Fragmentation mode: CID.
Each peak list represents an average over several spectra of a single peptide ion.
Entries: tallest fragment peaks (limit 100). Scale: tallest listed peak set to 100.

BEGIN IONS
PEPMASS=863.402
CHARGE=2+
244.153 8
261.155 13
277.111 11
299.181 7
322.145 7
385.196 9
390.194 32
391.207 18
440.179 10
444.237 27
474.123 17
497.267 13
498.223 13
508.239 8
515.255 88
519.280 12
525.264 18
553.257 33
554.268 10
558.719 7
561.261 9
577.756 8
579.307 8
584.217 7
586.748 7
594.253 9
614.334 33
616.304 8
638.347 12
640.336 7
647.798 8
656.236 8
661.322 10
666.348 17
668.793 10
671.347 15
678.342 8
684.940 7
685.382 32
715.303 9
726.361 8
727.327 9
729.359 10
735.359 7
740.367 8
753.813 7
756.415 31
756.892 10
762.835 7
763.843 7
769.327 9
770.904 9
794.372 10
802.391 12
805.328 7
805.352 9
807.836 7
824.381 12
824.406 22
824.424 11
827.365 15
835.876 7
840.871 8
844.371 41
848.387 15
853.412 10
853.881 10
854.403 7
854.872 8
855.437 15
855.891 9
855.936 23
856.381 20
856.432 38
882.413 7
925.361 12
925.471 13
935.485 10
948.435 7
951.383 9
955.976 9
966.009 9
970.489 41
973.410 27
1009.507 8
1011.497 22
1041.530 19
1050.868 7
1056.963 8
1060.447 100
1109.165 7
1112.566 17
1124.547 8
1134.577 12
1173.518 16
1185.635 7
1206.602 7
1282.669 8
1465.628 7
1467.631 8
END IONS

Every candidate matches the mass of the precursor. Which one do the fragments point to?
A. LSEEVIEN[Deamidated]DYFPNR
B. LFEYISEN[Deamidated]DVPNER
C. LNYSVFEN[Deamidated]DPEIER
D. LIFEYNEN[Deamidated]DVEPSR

B, peptide LFEYISEN[Deamidated]DVPNER.

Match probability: 99%
What each peak is:
1060.447,y9
515.255,y4
844.371,y7
553.257,b4
614.334,y5
390.194,b3
973.410,y8
525.264,a4
666.348,b5
1173.518,y10
827.365,y7-NH3
498.223,y4-NH3
261.155,b2
638.347,a5
668.793,y11(2+)
729.359,y6
440.179,internal FEY
554.268,b4+i
854.872,parent-NH3(2+)
854.403,parent-H2O(2+)
882.413,b7
1465.628,y12
735.359,b6-H2O